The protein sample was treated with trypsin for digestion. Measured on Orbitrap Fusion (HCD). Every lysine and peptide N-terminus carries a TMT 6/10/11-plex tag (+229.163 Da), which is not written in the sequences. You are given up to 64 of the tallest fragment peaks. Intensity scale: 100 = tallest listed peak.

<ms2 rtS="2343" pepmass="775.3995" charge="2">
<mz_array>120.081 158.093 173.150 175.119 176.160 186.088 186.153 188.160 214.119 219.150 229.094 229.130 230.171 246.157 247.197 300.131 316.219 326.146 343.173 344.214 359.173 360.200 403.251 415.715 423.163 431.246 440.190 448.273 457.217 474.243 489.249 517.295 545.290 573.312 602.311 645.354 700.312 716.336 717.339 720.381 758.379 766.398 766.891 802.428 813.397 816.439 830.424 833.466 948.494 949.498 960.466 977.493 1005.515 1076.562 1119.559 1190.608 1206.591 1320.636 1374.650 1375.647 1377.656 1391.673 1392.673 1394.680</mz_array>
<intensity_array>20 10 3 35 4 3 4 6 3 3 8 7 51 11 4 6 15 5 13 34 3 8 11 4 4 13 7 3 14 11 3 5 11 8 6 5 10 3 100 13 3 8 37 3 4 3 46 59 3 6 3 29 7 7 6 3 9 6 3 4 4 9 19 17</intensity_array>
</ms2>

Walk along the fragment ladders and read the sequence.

The precursor, m/z 775.3995 with charge state 2+, has neutral mass 1548.784 Da.

Start at 19.018 (water plus a proton) and follow the y series from the C-terminus:
y1 175.119: +156.101 = R
y2 246.157: +71.038 = A
y3 360.200: +114.043 = N
y4 474.243: +114.043 = N
y5 573.312: +99.069 = V
y6 720.381: +147.069 = F
y7 833.466: +113.085 = L/I
y8 948.494: +115.028 = D
y9 1005.515: +57.021 = G
y10 1119.559: +114.044 = N
y11 1206.591: +87.032 = S
Gap between the last y ion and the whole peptide (MH+): 343.20 = N with the terminal +229.16

b series read N-terminus first; origin at a proton (1.007):
b1 344.214: +343.207 = N with the terminal +229.16
b2 431.246: +87.032 = S
b3 545.290: +114.044 = N
b4 602.311: +57.021 = G
b5 717.339: +115.028 = D
b6 830.424: +113.085 = L/I
b7 977.493: +147.069 = F
b8 1076.562: +99.069 = V
b9 1190.608: +114.046 = N
MH+ minus water minus the last b ion: 341.17 = a gap that this step does not resolve

With a calculated mass of 1548.785 Da, NSNGDIFVNNAR is the matched peptide. These steps cannot tell L from I.

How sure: 99%
Fragment ions: 120.081 -> Imm-F, 158.093 -> y1-NH3, 175.119 -> y1, 186.088 -> NA internal, 214.119 -> VN internal, 229.094 -> NN internal, 229.130 -> y2-NH3, 230.171 -> cleaved tag, 246.157 -> y2, 300.131 -> NNA internal, 316.219 -> a1, 343.173 -> y3-NH3, 344.214 -> b1, 360.200 -> y3, 403.251 -> a2, 431.246 -> b2, 457.217 -> y4-NH3, 474.243 -> y4, 517.295 -> a3, 545.290 -> b3, 573.312 -> y5, 602.311 -> b4, 700.312 -> b5-NH3, 717.339 -> b5, 720.381 -> y6, 766.398 -> parent-H2O++, 766.891 -> parent-NH3++, 802.428 -> a6, 813.397 -> b6-NH3, 816.439 -> y7-NH3, 830.424 -> b6, 833.466 -> y7, 948.494 -> y8, 949.498 -> a7, 960.466 -> b7-NH3, 977.493 -> b7, 1005.515 -> y9, 1076.562 -> b8, 1119.559 -> y10, 1190.608 -> b9, 1206.591 -> y11